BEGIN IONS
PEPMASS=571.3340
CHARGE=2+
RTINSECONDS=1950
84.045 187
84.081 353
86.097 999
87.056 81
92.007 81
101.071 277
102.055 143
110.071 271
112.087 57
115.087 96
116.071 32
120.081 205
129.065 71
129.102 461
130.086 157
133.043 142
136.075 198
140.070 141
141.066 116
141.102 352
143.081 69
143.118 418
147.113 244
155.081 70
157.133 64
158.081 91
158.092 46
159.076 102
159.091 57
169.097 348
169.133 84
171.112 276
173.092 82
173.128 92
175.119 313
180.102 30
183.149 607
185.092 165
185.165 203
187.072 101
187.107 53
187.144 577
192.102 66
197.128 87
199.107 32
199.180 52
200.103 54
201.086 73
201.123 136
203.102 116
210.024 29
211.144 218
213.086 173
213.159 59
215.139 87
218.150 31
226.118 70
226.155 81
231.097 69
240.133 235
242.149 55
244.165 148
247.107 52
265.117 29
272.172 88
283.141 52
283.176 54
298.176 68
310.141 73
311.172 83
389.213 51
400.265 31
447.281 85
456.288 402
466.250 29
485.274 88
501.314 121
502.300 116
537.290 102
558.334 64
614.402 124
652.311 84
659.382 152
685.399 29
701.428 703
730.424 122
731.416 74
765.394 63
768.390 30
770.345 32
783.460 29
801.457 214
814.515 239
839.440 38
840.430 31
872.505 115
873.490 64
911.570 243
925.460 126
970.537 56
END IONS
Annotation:
* 147.113 = y1
* 244.165 = y2
* 400.265 = y3
* 501.314 = y4
* 614.402 = y5
* 701.428 = y6
* 814.515 = y7
* 911.570 = y8
* 456.288 = y8++
* 231.097 = b2
* 129.102 = y1-H2O
* 130.086 = y1-NH3
* 226.155 = y2-H2O
* 447.281 = y8-H2O++
* 213.086 = b2-H2O
* 310.141 = b3-H2O
* 102.055 = a1
* 203.102 = a2
* 298.176 = PLS internal
* 84.045 = imm(E-H2O)
* 84.081 = imm(K-NH3)
* 86.097 = imm(L/I)
* 112.087 = imm(R-NH3)
Candidate sequences:
- ETPLSLTRPK [99%]
Modified residues: none
Chemical formula: C50H88N14O16
Monoisotopic mass: 1140.6503 Da
Explained intensity: 36%
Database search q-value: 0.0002
Neutral mass: 1140.653 Da
Order not shown by the fragments: E1-T2

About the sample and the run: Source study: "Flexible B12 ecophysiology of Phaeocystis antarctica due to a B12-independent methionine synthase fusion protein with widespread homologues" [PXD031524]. The origin of the sample is Phaeocystis antarctica. The protease used was trypsin. Spectra from Q Exactive.